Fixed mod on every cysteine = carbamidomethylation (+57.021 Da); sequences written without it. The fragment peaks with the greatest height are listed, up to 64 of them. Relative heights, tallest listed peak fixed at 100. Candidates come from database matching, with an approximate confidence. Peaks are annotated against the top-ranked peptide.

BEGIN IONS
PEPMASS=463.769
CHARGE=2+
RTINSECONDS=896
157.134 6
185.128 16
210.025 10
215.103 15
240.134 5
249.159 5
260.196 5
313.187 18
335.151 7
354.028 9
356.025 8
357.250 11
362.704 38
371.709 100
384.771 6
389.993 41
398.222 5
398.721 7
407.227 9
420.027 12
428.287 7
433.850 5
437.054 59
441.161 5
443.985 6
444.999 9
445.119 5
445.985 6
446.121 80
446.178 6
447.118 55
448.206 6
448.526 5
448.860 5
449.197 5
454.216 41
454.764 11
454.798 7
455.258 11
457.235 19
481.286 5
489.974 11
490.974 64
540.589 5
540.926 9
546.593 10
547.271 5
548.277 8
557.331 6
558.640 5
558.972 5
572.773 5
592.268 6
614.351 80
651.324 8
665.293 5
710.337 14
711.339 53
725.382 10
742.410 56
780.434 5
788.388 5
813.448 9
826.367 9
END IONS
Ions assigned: y2 at 260.196 | y3 at 357.250 | y4 at 428.287 | y5 at 557.331 | y6 at 614.351 | y7 at 742.410 | y7++ at 371.709 | y8 at 813.448 | y8++ at 407.227 | b2 at 185.128 | b3 at 313.187 | y7-NH3 at 725.382 | y7-H2O++ at 362.704 | y8-H2O++ at 398.222 | a2 at 157.134 | parent-H2O++ at 454.764 | parent-NH3++ at 455.258
Putative IDs:
1) LAQGEAPIK (0.99)
Formula: C41H71N11O13; Matched intensity: 37%; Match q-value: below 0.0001; Observed mass: 925.523 Da; Residues whose order the peaks leave open: I8-K9

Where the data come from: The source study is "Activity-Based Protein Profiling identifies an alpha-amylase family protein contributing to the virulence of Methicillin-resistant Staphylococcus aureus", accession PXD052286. In terms of species, the sample is from Staphylococcus aureus. The sample: strain: USA300 JE2; material: cells; medium: tryptic soy agar with 100 mM MgCl2; time: 24 h growth; extract: streptavidin enrichment of probe-labelled proteins. Proteins were cut into peptides with trypsin. Instrument: LTQ Orbitrap; fragmentation: CID.